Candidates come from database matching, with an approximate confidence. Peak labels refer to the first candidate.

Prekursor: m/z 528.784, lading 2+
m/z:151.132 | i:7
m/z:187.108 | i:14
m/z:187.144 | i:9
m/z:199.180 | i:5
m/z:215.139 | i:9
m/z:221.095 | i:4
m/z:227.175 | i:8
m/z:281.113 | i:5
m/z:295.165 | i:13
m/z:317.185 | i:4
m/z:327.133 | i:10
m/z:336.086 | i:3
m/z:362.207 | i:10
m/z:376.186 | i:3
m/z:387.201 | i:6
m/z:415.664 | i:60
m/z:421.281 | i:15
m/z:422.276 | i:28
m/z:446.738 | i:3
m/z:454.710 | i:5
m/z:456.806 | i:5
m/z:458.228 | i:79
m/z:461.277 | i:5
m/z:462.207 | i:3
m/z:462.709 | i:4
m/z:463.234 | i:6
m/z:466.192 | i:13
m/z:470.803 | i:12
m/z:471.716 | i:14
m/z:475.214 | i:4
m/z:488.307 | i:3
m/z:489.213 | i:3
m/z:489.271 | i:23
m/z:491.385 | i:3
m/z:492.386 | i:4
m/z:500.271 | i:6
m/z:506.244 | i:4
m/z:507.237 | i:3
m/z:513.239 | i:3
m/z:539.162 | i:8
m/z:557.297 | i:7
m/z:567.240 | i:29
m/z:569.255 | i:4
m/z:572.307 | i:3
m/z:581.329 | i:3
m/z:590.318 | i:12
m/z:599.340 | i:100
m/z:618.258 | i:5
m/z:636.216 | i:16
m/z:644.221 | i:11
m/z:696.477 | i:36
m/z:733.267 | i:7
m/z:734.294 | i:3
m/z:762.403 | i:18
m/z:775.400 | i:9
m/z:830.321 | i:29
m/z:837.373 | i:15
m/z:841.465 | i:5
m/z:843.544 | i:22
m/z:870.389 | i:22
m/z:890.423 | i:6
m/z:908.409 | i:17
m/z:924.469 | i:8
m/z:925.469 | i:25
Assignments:
m/z 199.18: a2
m/z 227.18: b2
m/z 295.17: y2
m/z 458.23: y3
m/z 500.27: b5
m/z 557.30: y4
m/z 581.33: b6-H2O
m/z 599.34: b6
m/z 762.40: b7
m/z 925.47: b8
Plausible peptides: {"LLDSAVYYL": "almost certain"}
Molecular formula: C51H77N9O15; Intensity explained: 31%; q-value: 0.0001; Observed mass: 1055.553 Da; Stretches of unproven order: D3-A5
Probably co-isolated: LFDITGQDF (2+), giving y2 281.11, b3 376.19, y4 466.19, b4 489.27, y5 567.24, b5 590.32, b7 775.40, b8 890.42

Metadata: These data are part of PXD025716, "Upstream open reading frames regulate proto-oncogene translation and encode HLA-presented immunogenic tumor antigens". Source species: Homo sapiens. Sample conditions: material: CD34-enriched hematopoietic progenitor cells from mobilized blood; clinical group: benign (no hematological malignancy); extract: HLA class I peptides (W6/32 immunoaffinity); method: nano-LC-MS/MS, Orbitrap Fusion Lumos, CID, positive. No protease was used to prepare these peptides. Frag. method: CID.